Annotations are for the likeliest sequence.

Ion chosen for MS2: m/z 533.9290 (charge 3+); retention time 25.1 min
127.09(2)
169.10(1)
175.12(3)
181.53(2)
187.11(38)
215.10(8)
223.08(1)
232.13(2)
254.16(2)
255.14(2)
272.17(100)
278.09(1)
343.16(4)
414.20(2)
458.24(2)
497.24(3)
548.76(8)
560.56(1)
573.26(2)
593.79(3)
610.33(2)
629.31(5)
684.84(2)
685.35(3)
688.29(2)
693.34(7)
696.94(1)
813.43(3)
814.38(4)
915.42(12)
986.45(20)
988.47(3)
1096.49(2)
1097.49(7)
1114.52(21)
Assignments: {"y1": 175.12, "y2": 272.17, "y4": 458.24, "y5": 573.26, "y6": 688.29, "y11^2": 593.79, "y12^2": 629.31, "y13^2": 693.34, "b2": 215.10, "b3": 343.16, "b4": 414.20, "y2-H2O": 254.16, "y2-NH3": 255.14, "y13-NH3^2": 684.84, "b5-H2O": 497.24, "a2": 187.11}
Assignment: DVQATGRIADDADPR (99%)
Modifications: none
Calculated mass: 1598.7649 Da
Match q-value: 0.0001
Source protein: Zinc finger CCCH-type antiviral protein 1 (ZC3HAV1, Q7Z2W4)
Organism: Homo sapiens
Neutral mass: 1598.765 Da
Order not fixed by the main ion series: D1-V2, T5-A9, A12-D13

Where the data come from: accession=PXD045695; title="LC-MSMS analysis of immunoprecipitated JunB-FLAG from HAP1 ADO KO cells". organism=Homo sapiens. The protease used was trypsin. Run on Orbitrap Eclipse, fragmented with HCD.